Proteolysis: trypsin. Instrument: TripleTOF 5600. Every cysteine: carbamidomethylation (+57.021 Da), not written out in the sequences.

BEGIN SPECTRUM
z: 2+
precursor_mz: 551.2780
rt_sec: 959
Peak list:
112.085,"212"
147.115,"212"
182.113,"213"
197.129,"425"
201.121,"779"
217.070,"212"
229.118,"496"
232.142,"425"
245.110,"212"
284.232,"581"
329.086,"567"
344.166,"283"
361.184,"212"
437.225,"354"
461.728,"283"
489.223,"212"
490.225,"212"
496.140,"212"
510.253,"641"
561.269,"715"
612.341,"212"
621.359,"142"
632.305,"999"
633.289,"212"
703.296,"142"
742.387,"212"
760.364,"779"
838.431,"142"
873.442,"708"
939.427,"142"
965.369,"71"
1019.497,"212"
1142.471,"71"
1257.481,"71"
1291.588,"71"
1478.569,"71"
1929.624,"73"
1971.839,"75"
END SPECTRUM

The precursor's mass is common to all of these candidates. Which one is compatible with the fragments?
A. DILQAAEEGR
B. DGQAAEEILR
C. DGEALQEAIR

DILQAAEEGR, option A. For the b and y ions, the match counts are 10 for A, 0 for B and 0 for C.

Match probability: 0.99
Ions assigned: a2 at 201.12; b2 at 229.12; y2 at 232.14; y3 at 361.18; y8^2 at 437.23; y4 at 490.23; y5 at 561.27; b6 at 612.34; y6 at 632.31; y7 at 760.36; y8 at 873.44